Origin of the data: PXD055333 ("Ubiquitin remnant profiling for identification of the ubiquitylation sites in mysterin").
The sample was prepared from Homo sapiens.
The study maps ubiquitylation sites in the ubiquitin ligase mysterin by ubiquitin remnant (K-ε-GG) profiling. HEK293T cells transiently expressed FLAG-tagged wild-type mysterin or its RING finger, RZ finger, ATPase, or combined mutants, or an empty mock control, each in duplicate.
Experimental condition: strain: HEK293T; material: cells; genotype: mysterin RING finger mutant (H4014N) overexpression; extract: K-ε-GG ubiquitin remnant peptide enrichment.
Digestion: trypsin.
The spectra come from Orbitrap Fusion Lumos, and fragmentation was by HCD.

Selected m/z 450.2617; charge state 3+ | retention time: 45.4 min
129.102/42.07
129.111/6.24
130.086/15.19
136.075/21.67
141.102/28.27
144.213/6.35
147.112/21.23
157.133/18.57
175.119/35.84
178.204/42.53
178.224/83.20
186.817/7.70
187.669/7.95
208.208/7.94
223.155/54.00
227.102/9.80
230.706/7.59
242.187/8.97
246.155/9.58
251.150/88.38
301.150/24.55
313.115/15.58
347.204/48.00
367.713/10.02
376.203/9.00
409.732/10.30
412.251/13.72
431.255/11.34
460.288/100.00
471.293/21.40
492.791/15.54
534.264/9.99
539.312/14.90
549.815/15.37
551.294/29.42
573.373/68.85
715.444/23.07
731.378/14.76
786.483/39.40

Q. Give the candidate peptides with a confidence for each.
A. HLPEGK[GG]LLTAR
Posterior probability: 99%
Not ruled out: n/a

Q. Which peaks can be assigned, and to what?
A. 175.119 -> y1 | 223.155 -> a2 | 227.102 -> int. PE | 246.155 -> y2 | 251.150 -> b2 | 347.204 -> y3 | 460.288 -> y4 | 492.791 -> b8-H2O²⁺ | 534.264 -> b5 | 549.815 -> y9²⁺ | 573.373 -> y5

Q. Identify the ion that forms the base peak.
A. The peak at m/z 460.288 is assigned to y4, which represents the last 4 residues (LTAR), charge 1+.

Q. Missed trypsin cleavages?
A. No site was missed.

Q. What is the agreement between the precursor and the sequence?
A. Computed m/z 450.2614, giving +0.7 ppm error.